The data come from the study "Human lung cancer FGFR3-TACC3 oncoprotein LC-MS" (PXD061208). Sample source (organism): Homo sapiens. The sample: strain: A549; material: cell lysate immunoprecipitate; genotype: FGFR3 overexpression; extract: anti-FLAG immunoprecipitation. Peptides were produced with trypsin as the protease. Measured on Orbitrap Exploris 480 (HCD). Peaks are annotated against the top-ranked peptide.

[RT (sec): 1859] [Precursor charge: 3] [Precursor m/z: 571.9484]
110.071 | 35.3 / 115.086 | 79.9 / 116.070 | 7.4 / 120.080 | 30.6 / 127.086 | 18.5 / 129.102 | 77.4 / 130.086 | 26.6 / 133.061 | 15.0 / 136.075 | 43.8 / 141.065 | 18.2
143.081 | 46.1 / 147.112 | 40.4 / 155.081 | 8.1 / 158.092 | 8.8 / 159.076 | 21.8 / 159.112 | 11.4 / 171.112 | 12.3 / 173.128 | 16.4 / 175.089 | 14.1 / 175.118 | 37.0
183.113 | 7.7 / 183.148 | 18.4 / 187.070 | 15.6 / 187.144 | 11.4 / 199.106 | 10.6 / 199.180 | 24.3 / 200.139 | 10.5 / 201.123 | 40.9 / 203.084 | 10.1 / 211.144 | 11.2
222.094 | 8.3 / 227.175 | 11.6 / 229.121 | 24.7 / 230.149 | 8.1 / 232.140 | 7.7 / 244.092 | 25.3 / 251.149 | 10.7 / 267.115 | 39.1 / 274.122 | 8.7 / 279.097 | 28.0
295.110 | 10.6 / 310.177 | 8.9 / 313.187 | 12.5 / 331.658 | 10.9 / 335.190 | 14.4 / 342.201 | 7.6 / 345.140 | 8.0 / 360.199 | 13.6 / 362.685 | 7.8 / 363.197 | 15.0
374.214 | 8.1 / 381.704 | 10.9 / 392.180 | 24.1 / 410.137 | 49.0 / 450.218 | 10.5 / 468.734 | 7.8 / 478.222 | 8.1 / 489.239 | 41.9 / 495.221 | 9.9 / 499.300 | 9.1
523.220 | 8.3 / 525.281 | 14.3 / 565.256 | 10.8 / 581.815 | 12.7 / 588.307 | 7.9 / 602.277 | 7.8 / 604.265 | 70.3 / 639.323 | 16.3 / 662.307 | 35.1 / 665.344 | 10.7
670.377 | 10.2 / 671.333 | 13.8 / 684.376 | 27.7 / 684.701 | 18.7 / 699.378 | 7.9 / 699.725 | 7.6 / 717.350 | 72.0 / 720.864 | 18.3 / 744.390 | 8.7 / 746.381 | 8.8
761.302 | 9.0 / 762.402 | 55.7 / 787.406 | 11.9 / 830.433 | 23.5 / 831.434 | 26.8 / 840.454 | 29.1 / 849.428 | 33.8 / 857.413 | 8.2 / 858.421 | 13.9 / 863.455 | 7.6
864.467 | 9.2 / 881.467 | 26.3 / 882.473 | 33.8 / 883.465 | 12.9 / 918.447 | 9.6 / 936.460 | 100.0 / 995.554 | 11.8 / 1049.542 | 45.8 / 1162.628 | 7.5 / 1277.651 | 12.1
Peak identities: 115.086 [a(2)]; 116.070 [y(2)-NH3²⁺]; 129.102 [y(1)-H2O]; 130.086 [y(1)-NH3]; 136.075 [immonium Y]; 143.081 [b(2)]; 147.112 [y(1)]; 230.149 [y(2)-H2O]; 274.122 [b(3)]; 313.187 [int. PSK]; 335.190 [y(3)]; 342.201 [int. DII]; 381.704 [y(7)²⁺]; 392.180 [int. YDI]; 410.137 [int. MYD]; 450.218 [y(4)]; 468.734 [y(9)²⁺]; 523.220 [int. MYDI]; 525.281 [y(10)²⁺]; 581.815 [y(11)²⁺]; 639.323 [y(12)²⁺]; 665.344 [y(6)]; 720.864 [y(13)²⁺]; 744.390 [y(7)-H2O]; 762.402 [y(7)]; 849.428 [y(8)]; 918.447 [y(9)-H2O]; 936.460 [y(9)]; 1049.542 [y(10)]; 1162.628 [y(11)]; 1277.651 [y(12)]
Possible identities: {"AAMYDIISSPSKDSTK": "99%"}
Chemical formula: C73H120N18O27S
Calculated mass: 1712.8291 Da
Mass error: -3.3 ppm
Source protein: Nipped-B-like protein (NIPBL, Q6KC79)
Neutral mass: 1712.823 Da
Looks chimeric with: DQTKPTPLILDEQGR, 3+, precursor 570.97. Ions: 175.118 [y(1)]; 232.140 [y(2)]; 244.092 [b(2)]; 345.140 [b(3)]; 360.199 [y(3)]; 489.239 [y(4)]; 604.265 [y(5)]; 671.333 [b(6)]; 717.350 [y(6)]; 830.433 [y(7)]; 881.467 [b(8)]